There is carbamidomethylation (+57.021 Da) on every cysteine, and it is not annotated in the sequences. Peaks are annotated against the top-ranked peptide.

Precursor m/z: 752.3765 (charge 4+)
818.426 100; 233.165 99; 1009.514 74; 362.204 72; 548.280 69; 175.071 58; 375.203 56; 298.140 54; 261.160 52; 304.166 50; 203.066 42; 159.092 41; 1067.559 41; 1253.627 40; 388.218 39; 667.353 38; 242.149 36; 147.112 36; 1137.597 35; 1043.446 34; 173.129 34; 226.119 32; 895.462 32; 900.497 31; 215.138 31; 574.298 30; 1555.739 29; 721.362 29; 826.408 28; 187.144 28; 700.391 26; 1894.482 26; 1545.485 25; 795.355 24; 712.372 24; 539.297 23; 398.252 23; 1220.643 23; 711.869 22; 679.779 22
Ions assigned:
  147.11 y1
  362.20 y4
  548.28 y5
  895.46 y8
  1009.51 y9
  1137.60 y10
  711.87 y13^2
  203.07 b2
  298.14 b3-18
  175.07 a2
  398.25 int(QLR)
  159.09 imm W
  712.37 y13^2 iso1
Likeliest peptide: DSIQLRPGDATIDSDGLDKNSFLWGGTK
Conf.: 90%
PTMs: none
Calculated mass: 3005.4730 Da
Intensity explained: 36%
Backbone bonds with an ion: 8 of 27
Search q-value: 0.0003
Taxon: Madurella mycetomatis
Measured neutral mass: 3005.477 Da
Residues the ladder does not order: D1-S2, I3-D15, G16-D18, S21-L23, G25-T27

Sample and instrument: The origin of the sample is Madurella mycetomatis. Sample conditions: strain: MM55; material: mycelia; treatment: iron limitation; time: 7 days; medium: iron-deplete yeast nitrogen base with glucose and glutamine, pH 6.5; extract: SDS lysate, FASP tryptic digest. Proteins were subjected to digestion with trypsin. The peptide ions were fragmented by HCD; the mass spectrometer was Q Exactive.